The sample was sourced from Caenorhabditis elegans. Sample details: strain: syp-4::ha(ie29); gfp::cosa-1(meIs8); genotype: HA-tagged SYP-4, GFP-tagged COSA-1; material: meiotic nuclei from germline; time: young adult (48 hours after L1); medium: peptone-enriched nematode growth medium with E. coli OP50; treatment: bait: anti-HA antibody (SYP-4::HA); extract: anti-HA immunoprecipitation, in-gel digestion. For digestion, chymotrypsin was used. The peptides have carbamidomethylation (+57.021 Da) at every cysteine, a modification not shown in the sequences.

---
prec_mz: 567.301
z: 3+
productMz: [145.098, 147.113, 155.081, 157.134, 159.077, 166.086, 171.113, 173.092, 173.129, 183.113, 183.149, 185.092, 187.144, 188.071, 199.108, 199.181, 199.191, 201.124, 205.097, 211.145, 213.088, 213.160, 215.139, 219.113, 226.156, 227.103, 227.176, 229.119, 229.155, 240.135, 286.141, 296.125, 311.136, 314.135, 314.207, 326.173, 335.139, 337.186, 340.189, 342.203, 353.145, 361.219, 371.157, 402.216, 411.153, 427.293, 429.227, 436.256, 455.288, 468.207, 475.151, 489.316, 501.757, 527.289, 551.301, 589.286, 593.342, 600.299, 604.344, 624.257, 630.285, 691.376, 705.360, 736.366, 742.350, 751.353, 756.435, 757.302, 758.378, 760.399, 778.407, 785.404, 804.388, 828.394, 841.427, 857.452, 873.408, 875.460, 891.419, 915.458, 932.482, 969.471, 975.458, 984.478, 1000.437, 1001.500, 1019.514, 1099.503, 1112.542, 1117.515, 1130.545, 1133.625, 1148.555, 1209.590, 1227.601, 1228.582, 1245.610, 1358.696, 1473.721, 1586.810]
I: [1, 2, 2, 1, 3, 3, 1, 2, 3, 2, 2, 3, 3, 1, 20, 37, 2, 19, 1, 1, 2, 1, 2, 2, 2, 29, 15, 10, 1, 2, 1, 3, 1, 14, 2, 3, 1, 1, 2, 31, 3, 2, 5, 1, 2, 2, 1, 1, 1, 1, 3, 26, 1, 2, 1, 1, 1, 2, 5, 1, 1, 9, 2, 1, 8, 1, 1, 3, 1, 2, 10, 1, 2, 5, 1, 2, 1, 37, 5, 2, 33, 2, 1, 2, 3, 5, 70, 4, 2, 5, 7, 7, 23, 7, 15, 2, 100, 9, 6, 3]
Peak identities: {"y1 +K": 147.113, "y4 +SRV": 489.316, "y5 +D": 604.344, "y6 +S": 691.376, "y7 +S": 778.407, "y8 +P": 875.460, "y9 +G": 932.482, "y10 +S": 1019.514, "y11 +E": 1148.555, "y12 +P": 1245.610, "y13 +L": 1358.696, "y14 +D": 1473.721, "y15 +L": 1586.810, "b2 +IL": 227.176, "b3 +D": 342.203, "b4 +L": 455.288, "y2-NH3": 229.155, "y6-H2O(2+)": 337.186, "y7-H2O": 760.399, "y8-H2O": 857.452, "y8-H2O(2+)": 429.227, "y9-NH3": 915.458, "y10-H2O": 1001.500, "y11-H2O": 1130.545, "y12-H2O": 1227.601, "y12-NH3": 1228.582, "a2": 199.181, "a3": 314.207, "a4": 427.293, "internal GP": 155.081, "internal LP-CO": 183.149, "internal PS": 185.092, "internal PE-CO": 199.108, "internal LD-CO": 201.124, "internal LP": 211.145, "internal PE": 227.103, "internal LD": 229.119, "internal PES-H2O": 296.125, "internal PES": 314.135, "internal DLP": 326.173, "internal LPE": 340.189, "internal PESG": 371.157, "internal PESGP": 468.207, "internal PSSDSR": 630.285}
Peptide matches:
  ILDLPESGPSSDSRVK 99%
Elemental formula: C72H122N20O27; Intensity explained: 82%; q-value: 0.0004; Specificity: one end was not made by the enzyme